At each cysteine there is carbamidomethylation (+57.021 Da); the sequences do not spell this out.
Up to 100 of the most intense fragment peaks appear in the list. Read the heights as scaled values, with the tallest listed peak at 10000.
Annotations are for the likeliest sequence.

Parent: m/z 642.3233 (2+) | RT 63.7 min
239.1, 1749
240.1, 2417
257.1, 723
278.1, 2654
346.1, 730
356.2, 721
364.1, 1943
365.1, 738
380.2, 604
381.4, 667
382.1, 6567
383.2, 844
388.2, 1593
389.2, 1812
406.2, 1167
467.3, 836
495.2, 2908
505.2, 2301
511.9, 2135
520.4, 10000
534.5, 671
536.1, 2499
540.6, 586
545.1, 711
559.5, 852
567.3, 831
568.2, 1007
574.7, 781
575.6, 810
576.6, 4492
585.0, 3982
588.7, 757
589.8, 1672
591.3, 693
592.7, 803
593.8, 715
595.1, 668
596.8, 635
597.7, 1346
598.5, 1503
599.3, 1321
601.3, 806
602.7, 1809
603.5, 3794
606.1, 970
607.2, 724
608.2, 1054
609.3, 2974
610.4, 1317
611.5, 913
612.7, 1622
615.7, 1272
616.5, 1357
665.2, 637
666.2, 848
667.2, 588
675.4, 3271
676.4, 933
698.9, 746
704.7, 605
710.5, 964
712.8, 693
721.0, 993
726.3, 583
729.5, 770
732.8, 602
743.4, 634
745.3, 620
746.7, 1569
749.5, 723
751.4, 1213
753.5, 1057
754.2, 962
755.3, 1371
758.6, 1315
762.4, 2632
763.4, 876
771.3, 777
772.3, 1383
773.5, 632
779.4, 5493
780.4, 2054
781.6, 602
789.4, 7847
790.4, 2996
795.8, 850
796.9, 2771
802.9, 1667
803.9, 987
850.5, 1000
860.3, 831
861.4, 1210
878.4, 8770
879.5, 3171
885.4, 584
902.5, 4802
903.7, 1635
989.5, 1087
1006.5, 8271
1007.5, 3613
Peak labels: y2 = 278.1, y3 = 406.2, y4 = 505.2, y6 = 675.4, y7 = 789.4, y8 = 902.5, y9^2 = 520.4, y10^2 = 585.0, b3 = 382.1, b4 = 495.2, b5 = 609.3, b6 = 666.2, b7 = 779.4, b8 = 878.4, b9 = 1006.5, y3-H2O = 388.2, y3-NH3 = 389.2, y5-NH3 = 601.3, y7-NH3 = 772.3, y8-NH3 = 885.4, b3-H2O = 364.1, b5-H2O = 591.3, b8-NH3 = 861.4, b9-NH3 = 989.5, a4 = 467.3, b3 13C = 383.2, b5 13C = 610.4, y6 13C = 676.4, y7-NH3 13C = 773.5, b7 13C = 780.4, y7 13C = 790.4, b8 13C = 879.5, y8 13C = 903.7, b9 13C = 1007.5
Peptide call: DEHINGLVQKM
Match confidence: secure, 99%
Theoretical neutral mass: 1282.6340 Da
Intensity explained: 57%
Cleavages seen: 9 of 10
Source protein: Large ribosomal subunit protein uL30B (rpl702, P25457)
Protein positions: 239-249
Measured neutral mass: 1282.632 Da

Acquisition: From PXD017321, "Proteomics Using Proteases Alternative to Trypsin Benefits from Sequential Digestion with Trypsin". The biological material was derived from Schizosaccharomyces pombe OY26. The sample: strain: oy26; material: whole cell lysate; extract: in-gel digest with AspN. The protein sample was treated with Asp-N for digestion. Instrument: LTQ Orbitrap Elite, CID. Fragment m/z values are accurate only to about 0.5.